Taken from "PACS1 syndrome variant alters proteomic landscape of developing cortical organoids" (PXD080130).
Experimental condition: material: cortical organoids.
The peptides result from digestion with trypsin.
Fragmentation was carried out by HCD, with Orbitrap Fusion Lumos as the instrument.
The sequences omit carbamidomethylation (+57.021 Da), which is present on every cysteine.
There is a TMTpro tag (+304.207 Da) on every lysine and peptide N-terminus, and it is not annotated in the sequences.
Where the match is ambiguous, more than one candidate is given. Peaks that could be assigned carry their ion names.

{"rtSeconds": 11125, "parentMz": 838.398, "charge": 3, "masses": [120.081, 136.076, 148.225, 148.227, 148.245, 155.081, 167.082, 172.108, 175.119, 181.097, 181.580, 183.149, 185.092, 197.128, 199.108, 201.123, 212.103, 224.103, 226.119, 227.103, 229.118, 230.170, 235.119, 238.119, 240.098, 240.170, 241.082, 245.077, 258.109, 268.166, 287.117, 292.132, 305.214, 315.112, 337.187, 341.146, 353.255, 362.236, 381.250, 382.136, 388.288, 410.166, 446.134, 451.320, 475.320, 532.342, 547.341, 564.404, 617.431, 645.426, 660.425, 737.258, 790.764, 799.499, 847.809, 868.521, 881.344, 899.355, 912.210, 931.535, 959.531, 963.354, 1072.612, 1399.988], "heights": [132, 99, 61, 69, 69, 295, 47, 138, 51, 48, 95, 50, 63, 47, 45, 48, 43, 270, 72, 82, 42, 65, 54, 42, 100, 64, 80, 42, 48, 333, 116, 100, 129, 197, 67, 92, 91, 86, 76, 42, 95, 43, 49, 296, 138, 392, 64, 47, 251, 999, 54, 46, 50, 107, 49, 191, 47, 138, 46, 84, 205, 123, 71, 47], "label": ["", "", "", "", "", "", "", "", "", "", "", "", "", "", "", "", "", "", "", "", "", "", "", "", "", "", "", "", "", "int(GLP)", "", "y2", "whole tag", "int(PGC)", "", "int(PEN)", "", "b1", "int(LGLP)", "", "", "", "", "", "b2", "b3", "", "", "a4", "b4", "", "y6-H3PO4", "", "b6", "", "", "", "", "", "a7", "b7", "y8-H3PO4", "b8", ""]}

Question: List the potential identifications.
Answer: GLGLPGCIPGLLPENS[+79.9663]M[+15.9949]DCI
Est. probability: 0.99

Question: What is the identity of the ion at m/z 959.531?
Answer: m/z 959.531 is identified as b7, representing the first 7 residues (GLGLPGC), charge 1+.